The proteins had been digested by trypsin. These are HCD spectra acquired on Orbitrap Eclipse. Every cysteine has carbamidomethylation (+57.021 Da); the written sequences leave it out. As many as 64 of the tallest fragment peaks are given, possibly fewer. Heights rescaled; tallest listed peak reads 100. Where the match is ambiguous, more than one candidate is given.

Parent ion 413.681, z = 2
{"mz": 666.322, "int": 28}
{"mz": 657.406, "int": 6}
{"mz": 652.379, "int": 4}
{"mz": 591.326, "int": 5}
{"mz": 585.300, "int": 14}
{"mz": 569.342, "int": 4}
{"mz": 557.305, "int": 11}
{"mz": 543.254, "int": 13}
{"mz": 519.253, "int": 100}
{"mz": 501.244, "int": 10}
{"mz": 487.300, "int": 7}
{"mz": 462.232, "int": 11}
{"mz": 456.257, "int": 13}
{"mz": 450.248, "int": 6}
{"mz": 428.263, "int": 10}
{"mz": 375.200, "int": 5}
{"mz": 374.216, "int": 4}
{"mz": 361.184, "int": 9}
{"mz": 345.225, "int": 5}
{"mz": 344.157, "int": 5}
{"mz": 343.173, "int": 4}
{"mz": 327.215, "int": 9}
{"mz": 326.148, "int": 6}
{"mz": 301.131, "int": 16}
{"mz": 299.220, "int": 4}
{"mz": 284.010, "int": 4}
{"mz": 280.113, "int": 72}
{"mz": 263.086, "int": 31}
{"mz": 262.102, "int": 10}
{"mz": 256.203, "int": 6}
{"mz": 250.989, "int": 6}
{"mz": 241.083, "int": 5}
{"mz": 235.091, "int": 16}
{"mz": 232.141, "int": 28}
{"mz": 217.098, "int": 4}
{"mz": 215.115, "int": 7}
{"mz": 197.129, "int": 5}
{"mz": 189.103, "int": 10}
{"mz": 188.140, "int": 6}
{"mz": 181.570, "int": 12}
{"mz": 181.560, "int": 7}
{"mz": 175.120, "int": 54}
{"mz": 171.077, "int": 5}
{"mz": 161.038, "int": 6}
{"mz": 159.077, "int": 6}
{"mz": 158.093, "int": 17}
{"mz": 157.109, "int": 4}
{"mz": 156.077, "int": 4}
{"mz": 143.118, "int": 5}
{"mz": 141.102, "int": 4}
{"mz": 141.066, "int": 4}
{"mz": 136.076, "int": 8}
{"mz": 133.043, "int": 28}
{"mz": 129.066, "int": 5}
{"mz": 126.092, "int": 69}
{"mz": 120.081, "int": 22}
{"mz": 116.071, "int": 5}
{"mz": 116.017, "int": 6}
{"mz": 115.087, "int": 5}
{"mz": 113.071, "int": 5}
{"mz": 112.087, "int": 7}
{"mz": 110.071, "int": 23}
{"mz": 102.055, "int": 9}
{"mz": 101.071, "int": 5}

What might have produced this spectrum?
CFGTEGR
Assignment confidence: 0.99

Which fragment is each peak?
{"102.06": "Imm-E", "112.09": "Imm-R-NH3", "120.08": "Imm-F", "133.04": "a1", "141.07": "internal GT-H2O", "157.11": "y1-H2O", "158.09": "y1-NH3", "159.08": "internal GT", "175.12": "y1", "215.12": "y2-NH3", "232.14": "y2", "280.11": "a2", "343.17": "y3-H2O", "344.16": "y3-NH3", "361.18": "y3", "462.23": "y4", "501.24": "y5-H2O", "519.25": "y5", "666.32": "y6"}

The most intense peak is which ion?
The ion at m/z 519.253 is y5, corresponding to the last 5 residues (GTEGR), charge 1+.

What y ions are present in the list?
y1, y2, y3, y4, y5 and y6.

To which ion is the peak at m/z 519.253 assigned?
Identity of m/z 519.253: y5 - the last 5 residues (GTEGR), charge 1+.

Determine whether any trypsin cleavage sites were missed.
The peptide contains none.